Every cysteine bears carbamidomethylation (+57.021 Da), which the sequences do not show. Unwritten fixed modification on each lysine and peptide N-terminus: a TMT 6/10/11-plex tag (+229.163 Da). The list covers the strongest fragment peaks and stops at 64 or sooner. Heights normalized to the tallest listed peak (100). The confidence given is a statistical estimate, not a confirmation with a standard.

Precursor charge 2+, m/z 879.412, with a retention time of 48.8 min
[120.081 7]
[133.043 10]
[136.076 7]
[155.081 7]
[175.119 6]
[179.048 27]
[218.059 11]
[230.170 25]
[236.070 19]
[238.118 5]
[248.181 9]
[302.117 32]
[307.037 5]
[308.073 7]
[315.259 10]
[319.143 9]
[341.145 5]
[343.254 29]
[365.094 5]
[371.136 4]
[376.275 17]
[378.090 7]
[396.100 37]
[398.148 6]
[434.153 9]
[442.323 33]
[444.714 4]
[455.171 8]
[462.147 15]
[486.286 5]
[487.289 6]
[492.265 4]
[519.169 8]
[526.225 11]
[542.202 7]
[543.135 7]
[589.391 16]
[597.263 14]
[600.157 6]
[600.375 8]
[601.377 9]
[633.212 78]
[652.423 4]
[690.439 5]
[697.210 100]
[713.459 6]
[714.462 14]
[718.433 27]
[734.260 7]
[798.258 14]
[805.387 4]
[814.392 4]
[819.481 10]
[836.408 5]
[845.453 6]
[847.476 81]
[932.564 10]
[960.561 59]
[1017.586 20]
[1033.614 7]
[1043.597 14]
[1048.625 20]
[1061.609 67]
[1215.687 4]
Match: IVFEEITPGM(+15.99)CGC (confidence 99%)
Annotation: 120.081 [Imm-F]; 133.043 [Imm-C(cam)]; 155.081 [internal PG]; 179.048 [y1]; 218.059 [y2-H2O]; 230.170 [whole tag]; 236.070 [y2]; 302.117 [internal PGM(+15.99)]; 308.073 [internal M(+15.99)C]; 315.259 [a1]; 343.254 [b1]; 365.094 [internal GM(+15.99)C]; 378.090 [y3-H2O]; 396.100 [y3]; 442.323 [b2]; 462.147 [internal PGM(+15.99)C]; 519.169 [internal PGM(+15.99)CG]; 543.135 [y4]; 589.391 [b3]; 600.157 [y5]; 633.212 [y6-CH4SO]; 690.439 [a4]; 697.210 [y6]; 718.433 [b4]; 734.260 [y7-CH4SO]; 798.258 [y7]; 819.481 [a5]; 847.476 [b5]; 932.564 [a6]; 960.561 [b6]; 1033.614 [a7]; 1043.597 [b7-H2O]; 1061.609 [b7]; 1215.687 [b9]

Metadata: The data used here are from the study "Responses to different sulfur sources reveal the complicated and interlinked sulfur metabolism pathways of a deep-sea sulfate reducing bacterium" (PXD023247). Sample organism: Oceanidesulfovibrio marinus. Experimental condition: run type: fraction series; strain: CS1; material: cells. The sample was digested using trypsin. Spectra were acquired by HCD fragmentation; the instrument was Q Exactive Plus.